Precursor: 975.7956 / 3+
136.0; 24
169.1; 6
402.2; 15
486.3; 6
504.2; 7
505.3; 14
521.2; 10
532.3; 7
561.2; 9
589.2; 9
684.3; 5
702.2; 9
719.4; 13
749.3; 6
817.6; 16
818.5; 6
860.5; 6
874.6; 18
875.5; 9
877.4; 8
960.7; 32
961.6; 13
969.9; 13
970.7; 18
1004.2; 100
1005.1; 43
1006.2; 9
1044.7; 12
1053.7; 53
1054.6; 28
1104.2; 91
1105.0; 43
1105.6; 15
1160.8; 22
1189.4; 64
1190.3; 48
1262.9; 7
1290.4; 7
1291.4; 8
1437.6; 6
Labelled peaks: 505.3 (y5) | 749.3 (y7 +ED) | 877.4 (y8 +K) | 1290.4 (y12) | 1437.6 (y13 +F) | 817.6 (y15++ +PV) | 874.6 (y16++ +N) | 960.7 (y18++ +GD) | 1004.2 (y19++ +S) | 1053.7 (y20++ +V) | 1104.2 (y21++ +T) | 1160.8 (y22++ +L) | 1189.4 (y23++ +G) | 1262.9 (y24++ +F) | 1291.4 (y25++ +G) | 402.2 (b4) | 860.5 (y8-NH3) | 1044.7 (y20-H2O++) | 589.2 (b6-NH3) | 702.2 (b7-NH3) | 521.2 (a5) | 719.4 (b7 or y13++) | 969.9 (precursor-H2O+++)
Possible sequences:
* DDNGFGLTVSGDNPVFVQSVKEDGAAMR: confident
Mods: none
Molecular formula: C124H193N35O45S
Share of listed intensity explained: 65%
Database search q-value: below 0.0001
Order taken from the database: D1-N3, G11-D12, P14-V15, V17-V20, E22-D23, G24-R28

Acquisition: Derived from Mus musculus. The study maps proteins that bind the glutamate receptor delta-1 (GluD1) at developing synapses, to explain how it organises inhibitory synapses. GluD1 was immunoprecipitated from synaptic membrane fractions of postnatal day 15 mouse brains in three independent replicates, each compared with a control pull-down using total rabbit IgG. The sample: strain: Swiss; material: brain synaptic membrane fraction; time: postnatal day 15; extract: immunoprecipitation, on-bead tryptic digest. The protease here was trypsin. Note that the data were acquired on Orbitrap Fusion Lumos with HCD fragmentation. Fragment m/z values are accurate only to about 0.5.